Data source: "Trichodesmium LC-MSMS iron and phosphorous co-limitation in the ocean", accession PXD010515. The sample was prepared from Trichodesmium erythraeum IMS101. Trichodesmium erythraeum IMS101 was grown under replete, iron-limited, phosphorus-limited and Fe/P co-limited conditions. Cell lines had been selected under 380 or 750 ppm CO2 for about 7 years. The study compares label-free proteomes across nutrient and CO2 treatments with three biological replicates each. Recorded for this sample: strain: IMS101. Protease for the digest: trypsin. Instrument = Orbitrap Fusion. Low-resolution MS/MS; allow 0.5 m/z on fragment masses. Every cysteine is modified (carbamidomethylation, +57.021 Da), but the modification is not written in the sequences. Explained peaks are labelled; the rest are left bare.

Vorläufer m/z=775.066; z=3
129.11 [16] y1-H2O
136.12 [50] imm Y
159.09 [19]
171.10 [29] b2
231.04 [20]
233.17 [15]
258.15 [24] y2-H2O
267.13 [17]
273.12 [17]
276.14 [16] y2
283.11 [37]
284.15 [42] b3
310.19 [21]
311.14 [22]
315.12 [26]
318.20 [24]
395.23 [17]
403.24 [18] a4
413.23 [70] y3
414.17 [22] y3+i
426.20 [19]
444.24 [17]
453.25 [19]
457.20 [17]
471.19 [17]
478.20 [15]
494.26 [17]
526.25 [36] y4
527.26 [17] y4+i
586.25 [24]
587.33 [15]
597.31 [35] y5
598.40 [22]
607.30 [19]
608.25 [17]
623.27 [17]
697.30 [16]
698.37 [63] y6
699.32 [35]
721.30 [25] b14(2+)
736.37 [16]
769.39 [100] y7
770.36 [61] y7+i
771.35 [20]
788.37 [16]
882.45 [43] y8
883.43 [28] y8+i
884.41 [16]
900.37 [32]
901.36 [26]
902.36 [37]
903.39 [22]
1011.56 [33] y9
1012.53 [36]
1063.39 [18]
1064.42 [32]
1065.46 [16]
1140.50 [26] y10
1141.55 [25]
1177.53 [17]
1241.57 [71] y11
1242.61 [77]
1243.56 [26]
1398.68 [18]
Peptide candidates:
1) IGIFYGSTSGVTEEIATALHEK (confident)
PTMs: none
Molecular formula: C104H163N25O35
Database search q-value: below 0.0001
Protein match: Flavodoxin (Tery_2559, Q111R5)
Location: 4-25
Stretches of unproven order: I1-G2, F4-V11, E21-K22